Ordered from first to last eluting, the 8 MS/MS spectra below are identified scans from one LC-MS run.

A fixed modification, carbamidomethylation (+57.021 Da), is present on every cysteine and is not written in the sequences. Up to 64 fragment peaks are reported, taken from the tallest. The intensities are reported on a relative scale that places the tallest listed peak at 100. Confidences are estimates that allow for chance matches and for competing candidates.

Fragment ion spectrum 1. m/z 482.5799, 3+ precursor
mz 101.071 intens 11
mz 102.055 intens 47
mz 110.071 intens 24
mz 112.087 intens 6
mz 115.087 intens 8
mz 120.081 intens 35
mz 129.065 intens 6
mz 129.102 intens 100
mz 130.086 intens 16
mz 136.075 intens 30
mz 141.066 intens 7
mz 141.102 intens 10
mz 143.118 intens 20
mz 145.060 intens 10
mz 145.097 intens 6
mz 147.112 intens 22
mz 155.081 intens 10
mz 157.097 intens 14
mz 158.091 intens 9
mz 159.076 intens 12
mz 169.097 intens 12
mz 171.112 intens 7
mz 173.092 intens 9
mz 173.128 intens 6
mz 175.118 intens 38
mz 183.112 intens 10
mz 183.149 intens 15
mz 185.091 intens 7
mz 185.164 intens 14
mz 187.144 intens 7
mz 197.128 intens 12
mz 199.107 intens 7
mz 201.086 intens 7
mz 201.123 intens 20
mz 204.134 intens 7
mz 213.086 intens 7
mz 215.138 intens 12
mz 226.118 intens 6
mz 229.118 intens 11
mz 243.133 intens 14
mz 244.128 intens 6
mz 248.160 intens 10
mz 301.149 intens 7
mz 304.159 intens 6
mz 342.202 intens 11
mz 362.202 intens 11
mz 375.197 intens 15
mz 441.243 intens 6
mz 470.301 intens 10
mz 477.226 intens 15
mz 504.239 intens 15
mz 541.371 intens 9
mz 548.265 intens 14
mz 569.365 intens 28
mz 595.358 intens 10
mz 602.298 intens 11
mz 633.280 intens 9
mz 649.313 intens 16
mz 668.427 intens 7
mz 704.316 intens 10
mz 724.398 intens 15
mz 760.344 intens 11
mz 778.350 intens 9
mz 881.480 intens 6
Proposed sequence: ELTRLEAEEAER (prob. 0.99)
Modifications: none
Chemical formula: C59H100N18O24
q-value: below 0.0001
Ion assignments: a1 = 102.06; y1 = 175.12; y3 = 375.20; y4 = 504.24; b6-H2O = 724.40; b2 = 243.13; a2 = 215.14; y10²⁺ = 602.30; b5-H2O = 595.36; y6 = 704.32; y5 = 633.28; y1-NH3 = 158.09; imm(R-NH3) = 112.09; y2 = 304.16

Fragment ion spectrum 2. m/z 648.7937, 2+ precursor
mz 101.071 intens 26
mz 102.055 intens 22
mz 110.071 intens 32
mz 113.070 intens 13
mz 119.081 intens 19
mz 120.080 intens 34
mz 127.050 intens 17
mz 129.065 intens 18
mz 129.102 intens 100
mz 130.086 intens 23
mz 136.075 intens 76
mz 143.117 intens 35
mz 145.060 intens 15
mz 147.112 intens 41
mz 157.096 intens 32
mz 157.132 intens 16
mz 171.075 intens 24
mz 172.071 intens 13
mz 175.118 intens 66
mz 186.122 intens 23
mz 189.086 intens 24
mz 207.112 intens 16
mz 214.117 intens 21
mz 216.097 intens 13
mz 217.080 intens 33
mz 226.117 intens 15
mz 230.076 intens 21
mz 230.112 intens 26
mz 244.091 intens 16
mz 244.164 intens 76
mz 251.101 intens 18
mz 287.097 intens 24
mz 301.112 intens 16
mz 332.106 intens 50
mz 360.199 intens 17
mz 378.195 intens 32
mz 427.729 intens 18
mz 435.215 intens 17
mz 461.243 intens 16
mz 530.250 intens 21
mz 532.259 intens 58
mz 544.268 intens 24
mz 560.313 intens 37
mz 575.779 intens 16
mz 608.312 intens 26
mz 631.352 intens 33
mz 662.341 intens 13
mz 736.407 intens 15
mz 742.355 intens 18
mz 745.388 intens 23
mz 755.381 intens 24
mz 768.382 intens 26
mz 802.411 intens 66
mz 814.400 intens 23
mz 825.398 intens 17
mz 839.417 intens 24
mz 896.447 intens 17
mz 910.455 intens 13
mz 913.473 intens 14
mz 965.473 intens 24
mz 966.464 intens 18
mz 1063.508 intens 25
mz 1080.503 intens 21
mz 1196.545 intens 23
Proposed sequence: TDDYGNASLANR (prob. 0.99)
Modifications: none
Chemical formula: C52H81N17O22
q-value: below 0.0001
Ion assignments: imm(Y) = 136.08; y1 = 175.12; y8 = 802.41; b3 = 332.11; y5 = 560.31; b2 = 217.08; y6 = 631.35; y9 = 965.47; a2 = 189.09; y7 = 745.39; y10 = 1080.50; y3 = 360.20

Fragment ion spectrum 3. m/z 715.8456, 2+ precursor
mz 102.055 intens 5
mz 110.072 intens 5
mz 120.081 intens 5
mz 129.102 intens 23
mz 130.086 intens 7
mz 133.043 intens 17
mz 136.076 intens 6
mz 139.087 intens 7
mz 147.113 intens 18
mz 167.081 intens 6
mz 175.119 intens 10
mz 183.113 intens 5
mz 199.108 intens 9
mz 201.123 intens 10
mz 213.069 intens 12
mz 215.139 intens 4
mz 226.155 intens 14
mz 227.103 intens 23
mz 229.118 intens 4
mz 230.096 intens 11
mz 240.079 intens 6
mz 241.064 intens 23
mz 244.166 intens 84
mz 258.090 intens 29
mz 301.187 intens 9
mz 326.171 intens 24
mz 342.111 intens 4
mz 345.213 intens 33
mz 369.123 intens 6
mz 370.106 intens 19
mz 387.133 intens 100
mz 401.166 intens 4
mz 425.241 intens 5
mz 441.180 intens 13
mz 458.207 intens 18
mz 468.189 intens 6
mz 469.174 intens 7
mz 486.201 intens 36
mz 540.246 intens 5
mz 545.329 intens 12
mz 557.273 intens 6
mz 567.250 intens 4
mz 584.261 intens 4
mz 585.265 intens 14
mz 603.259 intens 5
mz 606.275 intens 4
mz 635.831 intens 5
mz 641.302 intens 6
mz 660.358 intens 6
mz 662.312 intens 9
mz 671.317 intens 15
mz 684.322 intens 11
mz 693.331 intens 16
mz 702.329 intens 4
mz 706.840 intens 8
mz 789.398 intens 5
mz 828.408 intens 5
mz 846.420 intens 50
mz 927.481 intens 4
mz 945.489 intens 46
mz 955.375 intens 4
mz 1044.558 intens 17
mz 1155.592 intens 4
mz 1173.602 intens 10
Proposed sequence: CPEVVGEDSITPK (prob. 0.99)
Modifications: only the fixed ones
Chemical formula: C60H99N15O23S
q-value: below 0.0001
Ion assignments: b3 = 387.13; y2 = 244.17; y8 = 846.42; y9 = 945.49; b4 = 486.20; y3 = 345.21; b2 = 258.09; internal PEV = 326.17; y1-H2O = 129.10; internal PE = 227.10; a4 = 458.21; y1 = 147.11; y10 = 1044.56; a1 = 133.04; y2-H2O = 226.16; b5 = 585.27; y5 = 545.33; a2 = 230.10; y11 = 1173.60; internal SI = 201.12; internal TP = 199.11; parent-H2O²⁺ = 706.84; y1-NH3 = 130.09; b4-H2O = 468.19; a5 = 557.27; y6 = 660.36; b3-H2O = 369.12; b2-H2O = 240.08; y7 = 789.40; imm(E) = 102.06; y12²⁺ = 635.83; internal PEVV = 425.24; internal SI-H2O = 183.11; y8-H2O = 828.41; internal EV = 229.12; y9-H2O = 927.48; b9-H2O = 955.38; internal IT = 215.14; y11-H2O = 1155.59; internal VGED = 401.17

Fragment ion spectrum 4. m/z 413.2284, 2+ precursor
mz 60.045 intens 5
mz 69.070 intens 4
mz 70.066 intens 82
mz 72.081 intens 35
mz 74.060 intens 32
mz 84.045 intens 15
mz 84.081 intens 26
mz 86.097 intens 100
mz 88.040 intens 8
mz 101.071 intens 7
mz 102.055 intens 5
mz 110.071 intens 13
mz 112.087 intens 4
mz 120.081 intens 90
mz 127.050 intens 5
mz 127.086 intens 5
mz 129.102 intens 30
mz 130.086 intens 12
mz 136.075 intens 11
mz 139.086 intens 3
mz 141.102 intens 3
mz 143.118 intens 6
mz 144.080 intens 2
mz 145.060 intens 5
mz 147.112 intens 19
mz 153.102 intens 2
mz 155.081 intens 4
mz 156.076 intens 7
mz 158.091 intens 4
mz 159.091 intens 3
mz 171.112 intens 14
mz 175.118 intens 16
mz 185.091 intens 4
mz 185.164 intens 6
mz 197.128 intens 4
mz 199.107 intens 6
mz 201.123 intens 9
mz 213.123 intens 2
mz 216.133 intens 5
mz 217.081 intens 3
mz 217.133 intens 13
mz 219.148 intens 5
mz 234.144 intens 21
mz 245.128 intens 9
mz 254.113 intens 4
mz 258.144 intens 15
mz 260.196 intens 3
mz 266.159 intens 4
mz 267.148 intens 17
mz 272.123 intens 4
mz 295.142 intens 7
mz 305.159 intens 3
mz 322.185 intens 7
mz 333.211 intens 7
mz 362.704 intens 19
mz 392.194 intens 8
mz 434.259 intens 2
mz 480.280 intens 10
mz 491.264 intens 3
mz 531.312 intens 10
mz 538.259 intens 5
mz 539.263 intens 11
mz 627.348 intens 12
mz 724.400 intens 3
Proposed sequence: TPFFVSK (prob. 0.99)
Modifications: none
Chemical formula: C41H60N8O10
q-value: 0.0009
Ion assignments: imm(F) = 120.08; imm(P) = 70.07; imm(V) = 72.08; a1 = 74.06; y1-H2O = 129.10; imm(K-NH3) = 84.08; y2 = 234.14; y6²⁺ = 362.70; y1 = 147.11; internal FF-CO = 267.15; a2 = 171.11; internal PF-CO = 217.13; y5 = 627.35; y1-NH3 = 130.09; y4 = 480.28; internal PF = 245.13; internal PFF = 392.19; internal FF = 295.14; y3 = 333.21; b2 = 199.11; imm(S) = 60.05; y2-H2O = 216.13; y6 = 724.40; internal PFFV = 491.26

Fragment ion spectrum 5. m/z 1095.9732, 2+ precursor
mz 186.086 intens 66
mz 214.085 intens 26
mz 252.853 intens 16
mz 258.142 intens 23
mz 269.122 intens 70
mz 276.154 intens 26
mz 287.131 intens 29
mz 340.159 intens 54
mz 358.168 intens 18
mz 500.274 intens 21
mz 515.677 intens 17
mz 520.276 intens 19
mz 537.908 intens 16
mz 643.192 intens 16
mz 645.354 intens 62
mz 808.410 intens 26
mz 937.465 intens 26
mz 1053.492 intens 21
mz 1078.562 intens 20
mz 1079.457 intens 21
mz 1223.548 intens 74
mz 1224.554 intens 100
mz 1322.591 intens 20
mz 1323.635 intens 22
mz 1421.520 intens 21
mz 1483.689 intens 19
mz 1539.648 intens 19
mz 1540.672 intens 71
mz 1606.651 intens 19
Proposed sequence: GQTAFM(ox)GCVGNDEYGAQLEK (prob. 0.90)
Modifications: oxidation on M6
Chemical formula: C91H139N25O34S2
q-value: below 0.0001
Ion assignments: y11 13C = 1224.55; y11 = 1223.55; b3-H2O = 269.12; b2 = 186.09; y6 = 645.35; b4-H2O = 340.16; b3 = 287.13; y2 = 276.15; y7 = 808.41; y8 = 937.47; y2-H2O = 258.14; y4-NH3 = 500.27; y12 = 1322.59; y14 = 1539.65; b4 = 358.17

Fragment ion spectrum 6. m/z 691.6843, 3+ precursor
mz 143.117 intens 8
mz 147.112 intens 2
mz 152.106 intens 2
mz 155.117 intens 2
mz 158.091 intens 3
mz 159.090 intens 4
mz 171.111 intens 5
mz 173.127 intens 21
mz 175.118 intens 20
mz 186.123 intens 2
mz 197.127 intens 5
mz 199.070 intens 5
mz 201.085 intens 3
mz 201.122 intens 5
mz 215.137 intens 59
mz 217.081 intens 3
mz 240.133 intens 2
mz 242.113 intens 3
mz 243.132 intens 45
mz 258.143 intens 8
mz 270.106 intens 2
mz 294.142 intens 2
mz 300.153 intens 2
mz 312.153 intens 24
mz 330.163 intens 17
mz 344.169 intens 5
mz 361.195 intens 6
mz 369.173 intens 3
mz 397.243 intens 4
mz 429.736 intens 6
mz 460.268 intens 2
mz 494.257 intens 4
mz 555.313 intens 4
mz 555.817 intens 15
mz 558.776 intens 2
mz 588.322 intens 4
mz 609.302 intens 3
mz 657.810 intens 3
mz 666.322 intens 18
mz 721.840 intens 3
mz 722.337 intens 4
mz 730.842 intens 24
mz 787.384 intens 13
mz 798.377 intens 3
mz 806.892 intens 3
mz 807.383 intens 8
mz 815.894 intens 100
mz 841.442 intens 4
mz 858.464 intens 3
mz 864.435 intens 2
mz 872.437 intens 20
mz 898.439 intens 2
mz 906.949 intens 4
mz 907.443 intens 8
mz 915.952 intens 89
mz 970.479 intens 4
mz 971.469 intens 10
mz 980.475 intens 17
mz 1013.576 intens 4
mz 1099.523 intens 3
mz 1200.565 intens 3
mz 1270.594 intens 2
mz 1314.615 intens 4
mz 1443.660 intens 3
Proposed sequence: LESIGLENTEENRQVWR (prob. 0.99)
Modifications: none
Chemical formula: C88H141N27O31
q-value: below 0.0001
Ion assignments: y13²⁺ = 815.89; y15²⁺ = 915.95; a2 = 215.14; b2 = 243.13; y11²⁺ = 730.84; b3-H2O = 312.15; internal SI-CO = 173.13; y1 = 175.12; y14²⁺ = 872.44; y10²⁺ = 666.32; b3 = 330.16; y16²⁺ = 980.48; y12²⁺ = 787.38; y16-H2O²⁺ = 971.47; y15-NH3²⁺ = 907.44; internal IG-CO = 143.12; internal SIG = 258.14; b14²⁺ = 807.38; y6²⁺ = 429.74; y2 = 361.20; internal SI = 201.12; y2-NH3 = 344.17; internal IG = 171.11; internal ES-H2O = 199.07; imm(W) = 159.09; y4 = 588.32; y15-H2O²⁺ = 906.95; y11-H2O²⁺ 13C = 722.34; y10-NH3 = 1314.62; y7²⁺ = 494.26; y7-NH3 = 970.48; y6-NH3 = 841.44; y8-NH3 = 1099.52; y9-NH3 = 1200.57; y9²⁺ = 609.30; y10-NH3²⁺ = 657.81; y11-NH3 = 1443.66; internal ES = 217.08; y13-H2O²⁺ = 806.89; y1-NH3 = 158.09; b14-H2O²⁺ = 798.38; y11-H2O²⁺ = 721.84; y6 = 858.46; internal GLE = 300.15; y3 = 460.27; y8²⁺ = 558.78; internal SIG-H2O = 240.13

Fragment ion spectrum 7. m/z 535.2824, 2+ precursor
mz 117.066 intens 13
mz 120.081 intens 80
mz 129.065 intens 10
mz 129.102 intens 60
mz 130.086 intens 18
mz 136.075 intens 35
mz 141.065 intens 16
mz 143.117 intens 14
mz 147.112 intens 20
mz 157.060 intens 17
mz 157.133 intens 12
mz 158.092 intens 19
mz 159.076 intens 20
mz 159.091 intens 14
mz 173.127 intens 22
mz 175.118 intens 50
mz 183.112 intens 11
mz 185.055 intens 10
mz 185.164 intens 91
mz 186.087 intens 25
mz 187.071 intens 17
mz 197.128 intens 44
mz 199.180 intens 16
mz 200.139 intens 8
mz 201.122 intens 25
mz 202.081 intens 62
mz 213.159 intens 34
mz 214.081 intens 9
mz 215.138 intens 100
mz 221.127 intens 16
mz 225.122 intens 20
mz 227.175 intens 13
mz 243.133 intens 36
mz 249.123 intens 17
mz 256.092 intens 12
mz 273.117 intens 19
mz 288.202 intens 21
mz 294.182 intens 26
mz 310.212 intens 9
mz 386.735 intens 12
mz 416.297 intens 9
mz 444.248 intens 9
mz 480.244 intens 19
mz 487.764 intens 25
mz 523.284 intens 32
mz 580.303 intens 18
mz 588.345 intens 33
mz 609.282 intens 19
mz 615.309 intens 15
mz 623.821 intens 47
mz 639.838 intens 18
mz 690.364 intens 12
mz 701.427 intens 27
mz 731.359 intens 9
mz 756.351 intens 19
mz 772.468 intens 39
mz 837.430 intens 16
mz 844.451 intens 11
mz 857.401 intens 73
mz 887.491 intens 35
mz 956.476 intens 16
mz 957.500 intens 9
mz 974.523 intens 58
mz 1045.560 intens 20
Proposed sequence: IVTFEGEFK (prob. 0.99)
Modifications: none
Chemical formula: C51H76N10O15
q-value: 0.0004
Ion assignments: a2 = 185.16; imm(F) = 120.08; y7 = 857.40; y1-H2O = 129.10; b2 = 213.16; y2 = 294.18; y1 = 147.11; y6 = 756.35; y5 = 609.28; y4 = 480.24; y1-NH3 = 130.09; y8 = 956.48

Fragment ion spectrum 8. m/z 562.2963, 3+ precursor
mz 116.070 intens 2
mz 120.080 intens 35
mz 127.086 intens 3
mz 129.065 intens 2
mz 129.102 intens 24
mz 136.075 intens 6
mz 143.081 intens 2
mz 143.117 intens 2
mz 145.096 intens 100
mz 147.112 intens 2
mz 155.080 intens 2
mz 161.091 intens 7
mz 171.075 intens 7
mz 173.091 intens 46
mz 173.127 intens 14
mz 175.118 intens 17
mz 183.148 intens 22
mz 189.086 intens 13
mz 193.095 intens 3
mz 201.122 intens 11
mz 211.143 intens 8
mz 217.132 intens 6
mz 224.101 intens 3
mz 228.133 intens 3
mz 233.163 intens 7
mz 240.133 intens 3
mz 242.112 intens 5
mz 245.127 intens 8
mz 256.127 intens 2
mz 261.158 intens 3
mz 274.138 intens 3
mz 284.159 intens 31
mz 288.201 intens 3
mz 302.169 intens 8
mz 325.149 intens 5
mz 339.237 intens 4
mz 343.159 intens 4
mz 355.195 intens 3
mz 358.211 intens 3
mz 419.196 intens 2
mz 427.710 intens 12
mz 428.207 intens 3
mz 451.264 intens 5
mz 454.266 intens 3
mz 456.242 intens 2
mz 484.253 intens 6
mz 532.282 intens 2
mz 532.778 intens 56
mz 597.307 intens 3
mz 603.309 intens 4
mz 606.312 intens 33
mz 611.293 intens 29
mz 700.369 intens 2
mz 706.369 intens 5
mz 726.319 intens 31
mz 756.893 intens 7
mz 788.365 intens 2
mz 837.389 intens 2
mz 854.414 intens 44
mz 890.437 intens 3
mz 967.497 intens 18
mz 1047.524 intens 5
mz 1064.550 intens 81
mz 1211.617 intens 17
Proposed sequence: TATSIFPIKDCYIR (prob. 0.99)
Modifications: only the fixed ones
Chemical formula: C76H121N19O22S
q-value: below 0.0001
Ion assignments: a2 = 145.10; y8 = 1064.55; y8²⁺ = 532.78; b2 = 173.09; y6 = 854.41; imm(F) = 120.08; y9²⁺ = 606.31; internal TSI-H2O = 284.16; y5 = 726.32; y4 = 611.29; internal PI-CO = 183.15; y7 = 967.50; y9 = 1211.62; y1 = 175.12; internal SI-CO = 173.13; internal TS = 189.09; y6²⁺ = 427.71; internal SI = 201.12; internal TSI = 302.17; internal PI = 211.14; internal FP = 245.13; internal IF-CO = 233.16; y12²⁺ = 756.89; internal TS-H2O = 171.08; internal TS-CO = 161.09; imm(Y) = 136.08; internal FP-CO = 217.13; y7²⁺ = 484.25; y8-NH3 = 1047.52; y3 = 451.26; y11²⁺ = 706.37; b4-H2O = 343.16; b6-H2O = 603.31; internal PIK = 339.24; b3 = 274.14; y9-H2O²⁺ = 597.31; internal IF = 261.16; internal PIKD = 454.27; y2 = 288.20; internal IFP = 358.21; b2-H2O = 155.08; b3-H2O = 256.13; y6-NH3 = 837.39; b5-H2O = 456.24; y6-NH3²⁺ = 419.20

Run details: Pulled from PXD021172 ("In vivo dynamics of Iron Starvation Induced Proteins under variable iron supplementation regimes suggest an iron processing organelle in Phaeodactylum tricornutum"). organism=Phaeodactylum tricornutum. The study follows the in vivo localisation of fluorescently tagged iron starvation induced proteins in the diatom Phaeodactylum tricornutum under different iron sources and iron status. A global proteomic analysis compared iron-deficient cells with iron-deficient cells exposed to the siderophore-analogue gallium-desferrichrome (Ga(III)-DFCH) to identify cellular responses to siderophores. Experimental condition: material: cells. Proteins were proteolysed with trypsin. The mass spectrometer used for acquisition was Q Exactive Plus.